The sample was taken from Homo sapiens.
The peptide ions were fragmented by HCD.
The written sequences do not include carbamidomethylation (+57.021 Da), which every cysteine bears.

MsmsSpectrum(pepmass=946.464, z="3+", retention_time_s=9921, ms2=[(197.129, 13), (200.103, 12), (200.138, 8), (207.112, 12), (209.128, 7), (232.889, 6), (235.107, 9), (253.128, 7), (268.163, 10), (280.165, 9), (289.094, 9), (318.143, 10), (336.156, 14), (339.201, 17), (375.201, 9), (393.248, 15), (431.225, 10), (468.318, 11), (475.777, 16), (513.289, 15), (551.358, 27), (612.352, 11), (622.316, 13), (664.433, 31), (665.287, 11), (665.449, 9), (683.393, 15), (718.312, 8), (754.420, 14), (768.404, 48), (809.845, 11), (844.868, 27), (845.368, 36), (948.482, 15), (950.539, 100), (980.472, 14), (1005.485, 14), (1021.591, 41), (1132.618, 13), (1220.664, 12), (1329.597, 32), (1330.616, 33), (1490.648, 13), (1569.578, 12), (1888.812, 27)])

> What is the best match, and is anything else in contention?
- AYTIYRPDEGYCQAQAPVAAVLLMH (confidence 99%)

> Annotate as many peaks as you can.
| m/z | ion |
|---|---|
| 197.129 | internal-PV |
| 200.103 | internal-QA |
| 207.112 | a(2) |
| 235.107 | b(2) |
| 268.163 | internal-APV |
| 289.094 | internal-CQ |
| 318.143 | b(3)-H2O |
| 336.156 | b(3) |
| 339.201 | internal-APVA |
| 431.225 | b(4)-H2O |
| 475.777 | y(9) 2+ |
| 513.289 | y(4) |
| 551.358 | internal-PVAAVL |
| 612.352 | y(5) |
| 683.393 | y(6) |
| 754.420 | y(7) |
| 768.404 | b(6) |
| 844.868 | b(14) 2+ |
| 845.368 | b(14) 2+ M+1 |
| 950.539 | y(9) |
| 980.472 | b(8) |
| 1021.591 | y(10) |
| 1132.618 | y(11)-NH3 |
| 1220.664 | y(12) |
| 1329.597 | b(11) |